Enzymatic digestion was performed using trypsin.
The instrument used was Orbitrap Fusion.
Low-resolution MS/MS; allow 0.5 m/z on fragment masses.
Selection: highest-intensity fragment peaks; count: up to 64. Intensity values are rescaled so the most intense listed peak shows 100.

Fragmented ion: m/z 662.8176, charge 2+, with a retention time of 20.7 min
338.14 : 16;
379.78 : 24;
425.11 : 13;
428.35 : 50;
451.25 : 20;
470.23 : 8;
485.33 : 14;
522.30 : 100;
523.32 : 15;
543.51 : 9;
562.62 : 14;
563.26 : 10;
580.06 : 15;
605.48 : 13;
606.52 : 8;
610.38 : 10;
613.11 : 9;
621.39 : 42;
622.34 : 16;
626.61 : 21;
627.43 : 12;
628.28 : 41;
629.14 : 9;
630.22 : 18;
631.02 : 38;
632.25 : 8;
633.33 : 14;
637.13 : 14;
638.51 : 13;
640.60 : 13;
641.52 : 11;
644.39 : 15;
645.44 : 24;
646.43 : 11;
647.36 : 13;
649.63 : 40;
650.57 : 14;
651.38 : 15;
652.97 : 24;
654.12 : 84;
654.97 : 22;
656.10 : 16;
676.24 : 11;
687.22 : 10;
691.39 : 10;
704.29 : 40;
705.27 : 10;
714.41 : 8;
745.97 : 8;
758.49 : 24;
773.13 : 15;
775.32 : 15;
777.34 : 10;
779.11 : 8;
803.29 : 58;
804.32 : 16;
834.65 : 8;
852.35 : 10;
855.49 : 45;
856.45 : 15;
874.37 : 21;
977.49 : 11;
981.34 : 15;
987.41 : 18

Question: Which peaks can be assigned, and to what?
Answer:
y3 +LYR 451.25
y4 +A 522.30
y5 +V 621.39
y6 +H 758.49
y6^2 379.78
y7 +P 855.49
y7^2 428.35
b4 470.23
b6 +PH 704.29
b7 +V 803.29
b8 +A 874.37
b9 +L 987.41
b6-17 687.22
y2 or b3-18 338.14
prec-18^2 654.12
y4 M+1 523.32
y5 M+1 622.34
b6 M+1 705.27
b7 M+1 804.32
y7 M+1 856.45

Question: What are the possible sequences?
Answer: [Gln->pyro-Glu]-QEDNPHVALYR
Confidence in the match: 99%
Alternative assignments: none

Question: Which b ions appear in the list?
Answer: b4, b6, b7, b8 and b9.